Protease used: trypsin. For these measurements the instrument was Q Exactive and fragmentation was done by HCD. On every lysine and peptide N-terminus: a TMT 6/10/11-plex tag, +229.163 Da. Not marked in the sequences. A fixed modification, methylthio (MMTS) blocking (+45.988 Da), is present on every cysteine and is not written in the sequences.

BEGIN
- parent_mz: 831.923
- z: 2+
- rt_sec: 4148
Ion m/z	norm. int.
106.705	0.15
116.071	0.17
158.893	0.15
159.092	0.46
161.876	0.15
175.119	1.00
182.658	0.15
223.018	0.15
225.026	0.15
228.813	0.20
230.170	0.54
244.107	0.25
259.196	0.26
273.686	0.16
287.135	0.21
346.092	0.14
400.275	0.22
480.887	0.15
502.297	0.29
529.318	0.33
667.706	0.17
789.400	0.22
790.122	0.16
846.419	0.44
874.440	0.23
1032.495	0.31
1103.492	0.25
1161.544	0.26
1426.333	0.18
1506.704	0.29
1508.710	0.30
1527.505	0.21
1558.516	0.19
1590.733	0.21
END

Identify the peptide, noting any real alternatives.
1) GLEMEGWEVVER (99%)

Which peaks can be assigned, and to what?
159.09 [Imm-W]; 175.12 [y_1]; 230.17 [intact tag]; 244.11 [GW internal]; 259.20 [a_1]; 287.14 [y_2-NH3]; 400.28 [b_2]; 502.30 [y_4]; 529.32 [b_3]; 789.40 [b_5]; 846.42 [b_6]; 874.44 [y_7]; 1032.50 [b_7]; 1161.54 [b_8]

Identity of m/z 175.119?
m/z 175.119 is identified as y_1, representing the last residue (R), charge 1+.

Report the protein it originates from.
DnaJ homolog subfamily C member 11 (DNAJC11, G1T0F3), residues 85 to 96.

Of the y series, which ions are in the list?
y1, y4 and y7.

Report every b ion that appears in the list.
b2, b3, b5, b6, b7 and b8.